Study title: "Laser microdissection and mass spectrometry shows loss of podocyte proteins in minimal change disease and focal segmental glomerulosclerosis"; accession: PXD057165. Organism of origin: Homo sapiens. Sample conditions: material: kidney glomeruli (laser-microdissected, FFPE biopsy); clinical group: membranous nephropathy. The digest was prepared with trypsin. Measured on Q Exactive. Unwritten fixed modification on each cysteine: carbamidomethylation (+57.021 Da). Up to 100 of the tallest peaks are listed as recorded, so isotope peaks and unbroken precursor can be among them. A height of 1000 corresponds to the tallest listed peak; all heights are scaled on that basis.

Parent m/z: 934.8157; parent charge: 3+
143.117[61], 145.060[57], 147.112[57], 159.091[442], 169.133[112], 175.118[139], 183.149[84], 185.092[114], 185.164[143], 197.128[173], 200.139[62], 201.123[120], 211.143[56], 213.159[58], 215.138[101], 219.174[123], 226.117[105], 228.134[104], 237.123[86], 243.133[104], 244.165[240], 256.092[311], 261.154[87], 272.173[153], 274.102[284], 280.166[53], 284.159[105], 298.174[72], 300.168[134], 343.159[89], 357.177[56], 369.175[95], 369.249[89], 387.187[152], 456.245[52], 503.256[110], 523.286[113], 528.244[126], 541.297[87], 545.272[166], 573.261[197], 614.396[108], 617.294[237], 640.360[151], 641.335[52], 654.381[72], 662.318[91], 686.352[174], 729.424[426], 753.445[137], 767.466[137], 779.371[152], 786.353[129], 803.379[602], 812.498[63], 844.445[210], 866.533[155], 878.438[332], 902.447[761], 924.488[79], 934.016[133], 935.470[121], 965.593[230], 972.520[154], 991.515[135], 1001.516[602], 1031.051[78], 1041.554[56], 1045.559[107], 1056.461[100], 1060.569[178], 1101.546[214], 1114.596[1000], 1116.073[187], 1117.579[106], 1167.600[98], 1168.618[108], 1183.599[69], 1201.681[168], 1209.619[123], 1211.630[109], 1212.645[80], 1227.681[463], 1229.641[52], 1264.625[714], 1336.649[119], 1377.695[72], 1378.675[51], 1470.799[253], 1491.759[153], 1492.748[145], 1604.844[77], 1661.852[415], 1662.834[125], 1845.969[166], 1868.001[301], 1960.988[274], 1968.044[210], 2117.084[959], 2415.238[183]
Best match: GSELWLGVDALGLNIYEQN[Deamidated]DRLTPK
Certainty: 99%
Also possible: n/a
Modified residues: deamidation on N19; Precursor error: +0.6 ppm; Share of listed intensity explained: 35%; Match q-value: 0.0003; Protein: Moesin (MSN, P26038); Residues: 213-237; Species: Homo sapiens; Precursor neutral mass: 2801.425 Da
Fragment assignments: [(147.11, "y1+"), (244.17, "y2+"), (614.40, "y5+"), (729.42, "y6+"), (844.45, "y7+"), (972.52, "y8+"), (1101.55, "y9+"), (1264.63, "y10+"), (1377.70, "y11+"), (1491.76, "y12+"), (1604.84, "y13+"), (1661.85, "y14+"), (1845.97, "y16+"), (1960.99, "y17+"), (2117.08, "y19+"), (145.06, "b2+"), (274.10, "b3+"), (387.19, "b4+"), (573.26, "b5+"), (686.35, "b6+"), (256.09, "b3-H2O+"), (369.18, "b4-H2O+"), (545.27, "a5+"), (343.16, "internal GVDA"), (357.18, "internal DALG"), (159.09, "W immonium")]